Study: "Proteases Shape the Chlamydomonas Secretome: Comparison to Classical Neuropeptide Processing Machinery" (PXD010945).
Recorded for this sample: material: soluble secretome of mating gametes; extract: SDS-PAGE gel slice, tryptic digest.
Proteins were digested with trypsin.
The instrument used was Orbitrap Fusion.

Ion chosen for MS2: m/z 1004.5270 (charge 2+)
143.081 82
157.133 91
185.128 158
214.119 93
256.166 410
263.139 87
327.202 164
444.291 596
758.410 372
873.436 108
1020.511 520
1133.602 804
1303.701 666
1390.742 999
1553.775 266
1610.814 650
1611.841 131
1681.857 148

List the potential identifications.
{"IAAAAGYSGIIFDQADLGVR": "99%"}

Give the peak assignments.
143.081: int. AA; 157.133: a2; 185.128: b2; 214.119: int. AAA; 256.166: b3; 327.202: b4; 444.291: y4; 758.410: y7; 873.436: y8; 1020.511: y9; 1133.602: y10; 1303.701: y12; 1390.742: y13; 1553.775: y14; 1610.814: y15; 1681.857: y16

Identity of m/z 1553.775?
The identity of the m/z 1553.775 peak is y14: the last 14 residues (YSGIIFDQADLGVR), charge 1+.

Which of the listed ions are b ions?
b2, b3 and b4.

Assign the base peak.
mz=1390.742; ion=y13; description=the last 13 residues (SGIIFDQADLGVR), charge 1+